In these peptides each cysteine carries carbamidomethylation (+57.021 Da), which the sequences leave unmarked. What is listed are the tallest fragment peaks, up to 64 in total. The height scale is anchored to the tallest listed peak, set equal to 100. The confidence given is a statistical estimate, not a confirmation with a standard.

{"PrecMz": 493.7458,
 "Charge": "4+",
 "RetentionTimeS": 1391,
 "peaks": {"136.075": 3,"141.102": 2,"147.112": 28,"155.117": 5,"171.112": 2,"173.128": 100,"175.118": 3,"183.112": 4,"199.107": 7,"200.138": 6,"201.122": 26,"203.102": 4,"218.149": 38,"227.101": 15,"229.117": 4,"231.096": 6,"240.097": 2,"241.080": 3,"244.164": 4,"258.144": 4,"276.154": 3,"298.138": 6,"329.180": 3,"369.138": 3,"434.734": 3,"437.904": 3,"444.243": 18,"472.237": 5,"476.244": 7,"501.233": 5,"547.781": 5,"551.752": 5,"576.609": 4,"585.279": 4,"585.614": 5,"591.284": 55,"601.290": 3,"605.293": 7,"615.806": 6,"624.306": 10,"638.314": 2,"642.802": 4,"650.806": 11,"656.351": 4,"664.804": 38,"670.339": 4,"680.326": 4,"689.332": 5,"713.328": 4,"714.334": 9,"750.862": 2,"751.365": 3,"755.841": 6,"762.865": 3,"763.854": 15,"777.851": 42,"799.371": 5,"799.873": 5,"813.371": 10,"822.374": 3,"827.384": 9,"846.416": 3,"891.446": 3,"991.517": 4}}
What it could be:
#1 TVTEDDRRVETPEPEAK: firm
Elemental formula: C81H134N24O33 | Calculated mass: 1970.9545 Da | Precursor mass error: -0.2 ppm | From protein: Zinc finger protein 185 with LIM domain (znf185, A0A671VRK1) | Organism: Sparus aurata | Precursor neutral mass: 1970.954 Da
Assignments: 147.112: y1 | 218.149: y2 | 444.243: y4 | 670.339: y6 | 656.351: y11++ | 437.904: y11+++ | 476.244: y12+++ | 591.284: y15+++ | 624.306: y16+++ | 201.122: b2 | 601.290: b10++ | 585.614: b15+++ | 200.138: y2-H2O | 329.180: y3-H2O | 762.865: y13-NH3++ | 827.384: y14-NH3++ | 183.112: b2-H2O | 173.128: a2 | 171.112: TP-CO internal | 199.107: TP internal | 203.102: TE-CO internal | 227.101: PE internal | 229.117: VE internal | 231.096: TE internal | 298.138: PEA internal

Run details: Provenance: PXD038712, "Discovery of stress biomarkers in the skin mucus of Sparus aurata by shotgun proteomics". The sample was sourced from Sparus aurata. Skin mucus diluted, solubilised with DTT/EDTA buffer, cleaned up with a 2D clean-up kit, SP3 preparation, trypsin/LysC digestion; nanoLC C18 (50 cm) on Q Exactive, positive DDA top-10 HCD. Conditions of this sample: material: skin mucus; treatment: hypoxia. Cleaved with trypsin. Measured on Q Exactive.